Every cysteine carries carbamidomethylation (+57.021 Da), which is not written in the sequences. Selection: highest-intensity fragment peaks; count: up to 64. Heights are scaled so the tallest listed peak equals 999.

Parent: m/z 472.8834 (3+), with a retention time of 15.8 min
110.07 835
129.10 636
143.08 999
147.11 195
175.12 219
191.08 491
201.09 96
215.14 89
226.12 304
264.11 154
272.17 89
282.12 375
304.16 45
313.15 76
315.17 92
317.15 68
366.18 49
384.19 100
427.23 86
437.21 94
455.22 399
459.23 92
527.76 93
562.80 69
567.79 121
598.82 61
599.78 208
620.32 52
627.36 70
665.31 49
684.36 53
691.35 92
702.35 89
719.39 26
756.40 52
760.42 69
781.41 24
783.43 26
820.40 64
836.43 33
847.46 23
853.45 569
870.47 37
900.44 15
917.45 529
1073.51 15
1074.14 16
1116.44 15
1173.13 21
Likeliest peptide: SMSGHPEAAQM(ox)VR
Estimated confidence: confident
Formula: C56H93N19O20S2
Theoretical neutral mass: 1415.6286 Da
Matched intensity: 51%
Bonds covered: 8 of 12
Protein's organism: Homo sapiens
Measured neutral mass: 1415.628 Da
Ions assigned:
y1: 175.12
y5: 620.32
y6: 691.35
y7: 820.40
y8: 917.45
y8++: 459.23
y9++: 527.76
y11++: 599.78
y12++: 665.31
y6-CH4SO: 627.36
y7-CH4SO: 756.40
y8-CH4SO: 853.45
y8-CH4SO++: 427.23
y11-CH4SO++: 567.79
a2: 191.08
internal SGH-H2O: 264.11
internal SGH: 282.12
imm(H): 110.07

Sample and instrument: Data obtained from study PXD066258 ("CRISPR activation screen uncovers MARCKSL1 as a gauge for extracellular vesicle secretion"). Organism: Homo sapiens. The peptides result from digestion with trypsin. Method used for fragmentation: HCD.